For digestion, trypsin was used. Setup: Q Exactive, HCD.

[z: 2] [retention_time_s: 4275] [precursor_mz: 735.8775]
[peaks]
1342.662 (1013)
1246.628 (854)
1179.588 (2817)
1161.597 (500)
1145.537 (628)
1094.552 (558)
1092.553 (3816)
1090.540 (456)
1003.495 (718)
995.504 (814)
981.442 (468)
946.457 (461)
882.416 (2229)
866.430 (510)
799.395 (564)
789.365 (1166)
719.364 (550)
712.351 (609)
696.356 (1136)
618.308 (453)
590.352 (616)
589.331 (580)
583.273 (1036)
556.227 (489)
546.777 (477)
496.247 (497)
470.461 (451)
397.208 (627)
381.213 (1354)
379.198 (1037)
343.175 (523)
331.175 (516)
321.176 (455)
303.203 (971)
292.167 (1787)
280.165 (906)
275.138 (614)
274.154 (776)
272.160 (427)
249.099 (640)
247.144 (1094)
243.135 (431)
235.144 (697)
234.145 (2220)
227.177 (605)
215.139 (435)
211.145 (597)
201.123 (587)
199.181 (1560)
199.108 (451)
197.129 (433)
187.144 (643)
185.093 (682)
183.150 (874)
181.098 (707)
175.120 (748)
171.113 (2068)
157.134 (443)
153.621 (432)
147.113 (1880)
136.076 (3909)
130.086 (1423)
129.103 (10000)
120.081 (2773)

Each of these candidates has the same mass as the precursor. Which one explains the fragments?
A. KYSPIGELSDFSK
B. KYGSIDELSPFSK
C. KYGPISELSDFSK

A (KYSPIGELSDFSK). Number of matched b and y ions: 16 for A, 7 for B and 10 for C.

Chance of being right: 99%
Labelled peaks: 120.08 F immonium | 129.10 y1-H2O | 130.09 y1-NH3 | 136.08 Y immonium | 147.11 y1 | 171.11 int IG | 183.15 int PI-CO | 185.09 int SP | 201.12 int LS | 211.15 int PI | 215.14 int EL-CO | 234.15 y2 | 243.14 int EL | 274.15 b2-H2O | 275.14 b2-NH3 | 292.17 b2 | 379.20 b3 | 381.21 y3 | 397.21 int PIGE | 496.25 y4 | 546.78 y10²⁺ | 583.27 y5 | 589.33 b5 | 696.36 y6 | 882.42 y8 | 995.50 y9 | 1090.54 b10 | 1092.55 y10 | 1179.59 y11 | 1342.66 y12